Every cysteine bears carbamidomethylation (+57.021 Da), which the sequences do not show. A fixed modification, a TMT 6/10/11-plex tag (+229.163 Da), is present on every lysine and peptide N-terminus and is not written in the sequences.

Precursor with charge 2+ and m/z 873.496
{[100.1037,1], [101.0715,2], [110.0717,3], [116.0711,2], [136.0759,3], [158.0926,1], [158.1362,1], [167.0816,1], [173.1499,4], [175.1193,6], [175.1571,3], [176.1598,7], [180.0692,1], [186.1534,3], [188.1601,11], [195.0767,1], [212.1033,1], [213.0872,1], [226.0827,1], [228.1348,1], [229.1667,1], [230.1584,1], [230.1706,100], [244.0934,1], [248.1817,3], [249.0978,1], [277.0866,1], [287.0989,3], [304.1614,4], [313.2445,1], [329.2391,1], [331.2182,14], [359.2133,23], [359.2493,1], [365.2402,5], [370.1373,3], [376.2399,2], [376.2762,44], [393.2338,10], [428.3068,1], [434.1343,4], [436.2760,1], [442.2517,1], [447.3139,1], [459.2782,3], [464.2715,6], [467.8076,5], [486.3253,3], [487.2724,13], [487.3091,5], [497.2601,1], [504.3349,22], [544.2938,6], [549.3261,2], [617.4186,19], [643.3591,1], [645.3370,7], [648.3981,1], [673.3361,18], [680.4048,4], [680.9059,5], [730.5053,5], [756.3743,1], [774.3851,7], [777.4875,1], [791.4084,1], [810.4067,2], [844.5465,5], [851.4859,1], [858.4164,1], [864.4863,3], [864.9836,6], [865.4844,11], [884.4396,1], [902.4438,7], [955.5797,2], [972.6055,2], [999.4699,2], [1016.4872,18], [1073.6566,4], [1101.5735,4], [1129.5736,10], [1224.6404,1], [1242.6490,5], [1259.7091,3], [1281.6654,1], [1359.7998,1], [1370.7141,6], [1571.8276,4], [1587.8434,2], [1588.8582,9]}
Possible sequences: {"EQGETQNILQK": 0.99}
Mods: only the fixed ones; Formula: C69[13C]8H130N18[15N]2O25; Backbone bonds with an ion: 10 of 10; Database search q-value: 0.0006; Protein match: Plasma kallikrein (Klkb1, P26262); Protein positions: 527-537; Protein's organism: Mus musculus; Measured neutral mass: 1744.977 Da; Order taken from the database: none
Fragment matches: 101.0715: immonium Q | 228.1348: internal NI | 230.1706: tag ion | 331.2182: a1 | 359.2133: b1 | 359.2493: y1-NH3 | 376.2762: y1 | 459.2782: a2 | 486.3253: y2-H2O | 487.2724: b2 | 487.3091: y2-NH3 | 504.3349: y2 | 544.2938: b3 | 617.4186: y3 | 645.3370: a4 | 673.3361: b4 | 730.5053: y4 | 756.3743: b5-H2O | 774.3851: b5 | 844.5465: y5 | 864.4863: parent-H2O++ | 864.9836: parent-NH3++ | 865.4844: parent-NH3++ iso1 | 884.4396: b6-H2O | 902.4438: b6 | 955.5797: y6-NH3 | 972.6055: y6 | 1016.4872: b7 | 1073.6566: y7 | 1101.5735: a8 | 1129.5736: b8 | 1224.6404: b9-H2O | 1242.6490: b9 | 1259.7091: y9 | 1370.7141: b10

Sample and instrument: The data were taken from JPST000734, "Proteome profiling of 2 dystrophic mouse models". Origin (species): Mus musculus. Sample conditions: strain: C57BL/6 background; material: tibialis anterior muscle; health: mixed: healthy and Duchenne muscular dystrophy models; time: 16 weeks of age; multiplexed genotypes: wild type, mdx, mdx52 (3 mice each); fraction: IEF fraction 46. Digestion: trypsin. Acquired on Q Exactive with HCD.